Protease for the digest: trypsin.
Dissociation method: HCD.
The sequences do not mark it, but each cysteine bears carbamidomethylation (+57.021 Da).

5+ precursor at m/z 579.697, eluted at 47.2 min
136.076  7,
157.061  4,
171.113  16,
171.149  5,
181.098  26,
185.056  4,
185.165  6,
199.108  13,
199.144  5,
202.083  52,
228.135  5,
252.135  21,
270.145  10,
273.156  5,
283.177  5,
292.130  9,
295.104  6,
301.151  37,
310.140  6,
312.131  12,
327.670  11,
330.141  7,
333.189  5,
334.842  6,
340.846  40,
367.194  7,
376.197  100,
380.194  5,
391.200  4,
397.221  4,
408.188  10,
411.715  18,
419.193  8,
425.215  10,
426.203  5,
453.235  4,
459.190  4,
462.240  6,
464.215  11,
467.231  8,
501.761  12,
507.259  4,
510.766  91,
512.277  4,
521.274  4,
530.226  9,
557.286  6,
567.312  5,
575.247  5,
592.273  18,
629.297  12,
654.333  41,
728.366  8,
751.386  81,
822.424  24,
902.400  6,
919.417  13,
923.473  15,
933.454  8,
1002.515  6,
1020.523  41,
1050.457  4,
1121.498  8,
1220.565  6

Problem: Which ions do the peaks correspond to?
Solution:
ion	m/z
y3	333.189
y6	654.333
y6(2+)	327.670
y7	751.386
y7(2+)	376.197
y8	822.424
y8(2+)	411.715
y9	923.473
y9(2+)	462.240
y10	1020.523
y10(2+)	510.766
y10(3+)	340.846
y11(2+)	567.312
b2	202.083
b3	301.151
b4	464.215
b5	592.273
b8	919.417
b9	1050.457
b10	1121.498
b11	1220.565
y7-H2O(2+)	367.194
y9-H2O(2+)	453.235
y10-H2O	1002.515
y10-H2O(2+)	501.761
b2-NH3	185.056
b5-NH3	575.247
a3	273.156
internal-AV	171.113
internal-VV-CO	171.149
internal-PT-H2O	181.098
internal-PT	199.108
internal-VV	199.144
internal-LN	228.135
internal-PTA-H2O	252.135
internal-PTA	270.145
internal-YQ	292.130
internal-NGGT	330.141
internal-VYQ	391.200
internal-PTEM	459.190
internal-PTEMA	530.226
internal-PTEMAV	629.297
imm(Y)	136.076

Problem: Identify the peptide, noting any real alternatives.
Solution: SNVYQPTEMAVVLNGGTIPTAPPSHTGR, probability 99%

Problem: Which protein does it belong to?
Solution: G-protein coupled receptor family C group 5 member B (GPRC5B, Q9NZH0), residues 373 to 400.

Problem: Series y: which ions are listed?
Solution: y3, y6, y7, y8, y9, y10 and y11.

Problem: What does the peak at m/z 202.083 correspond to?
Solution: The peak at m/z 202.083 is the ion b2, which here means the first 2 residues (SN), charge 1+.